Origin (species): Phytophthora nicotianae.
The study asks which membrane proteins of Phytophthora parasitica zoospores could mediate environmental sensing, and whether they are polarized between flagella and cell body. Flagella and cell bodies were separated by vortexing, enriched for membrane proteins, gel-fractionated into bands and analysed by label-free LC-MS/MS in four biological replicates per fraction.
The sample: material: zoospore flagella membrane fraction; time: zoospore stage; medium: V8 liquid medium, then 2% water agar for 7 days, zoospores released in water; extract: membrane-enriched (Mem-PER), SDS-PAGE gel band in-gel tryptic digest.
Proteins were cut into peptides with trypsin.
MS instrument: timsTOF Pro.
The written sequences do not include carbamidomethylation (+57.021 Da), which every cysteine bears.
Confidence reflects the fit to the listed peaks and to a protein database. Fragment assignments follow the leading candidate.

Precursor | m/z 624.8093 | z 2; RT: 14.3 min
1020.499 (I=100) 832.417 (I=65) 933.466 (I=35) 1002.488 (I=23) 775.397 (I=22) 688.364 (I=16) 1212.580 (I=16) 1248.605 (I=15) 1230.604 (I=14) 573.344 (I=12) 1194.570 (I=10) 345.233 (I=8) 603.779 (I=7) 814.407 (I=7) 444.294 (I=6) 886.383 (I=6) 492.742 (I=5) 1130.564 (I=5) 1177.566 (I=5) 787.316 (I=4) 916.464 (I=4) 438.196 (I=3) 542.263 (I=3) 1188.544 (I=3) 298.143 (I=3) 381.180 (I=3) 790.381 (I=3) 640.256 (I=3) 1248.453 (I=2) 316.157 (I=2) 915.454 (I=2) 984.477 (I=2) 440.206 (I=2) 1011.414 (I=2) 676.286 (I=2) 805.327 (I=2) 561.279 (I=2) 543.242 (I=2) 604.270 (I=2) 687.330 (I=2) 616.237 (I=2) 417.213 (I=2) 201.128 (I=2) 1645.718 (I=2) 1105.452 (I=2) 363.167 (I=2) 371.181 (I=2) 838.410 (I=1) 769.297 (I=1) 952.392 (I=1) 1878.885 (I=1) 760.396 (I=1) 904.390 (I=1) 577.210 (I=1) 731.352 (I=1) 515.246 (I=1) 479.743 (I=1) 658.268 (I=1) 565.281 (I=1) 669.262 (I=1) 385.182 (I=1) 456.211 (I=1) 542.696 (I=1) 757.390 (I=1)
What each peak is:
444.294	y4
688.364	y6 +DE
775.397	y7 +S
832.417	y8 +G
933.466	y9 +T
1020.499	y10 +S
676.286	b7
805.327	b8 +E
904.390	b9 +V
757.390	y7-H2O
814.407	y8-H2O
915.454	y9-H2O
1002.488	y10-H2O
298.143	b3-H2O
456.211	b5-H2O
543.242	b6-H2O
658.268	b7-H2O
787.316	b8-H2O
886.383	b9-H2O
1248.605	prec
Sequence: EVSTGSDEVLGR
Confidence: almost certain
Chemical formula: C50H85N15O22; Theoretical neutral mass: 1247.5994 Da; Backbone bonds with an ion: 8 of 11; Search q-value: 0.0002; Precursor neutral mass: 1247.604 Da; Order not fixed by the main ion series: E1-V2, L10-R12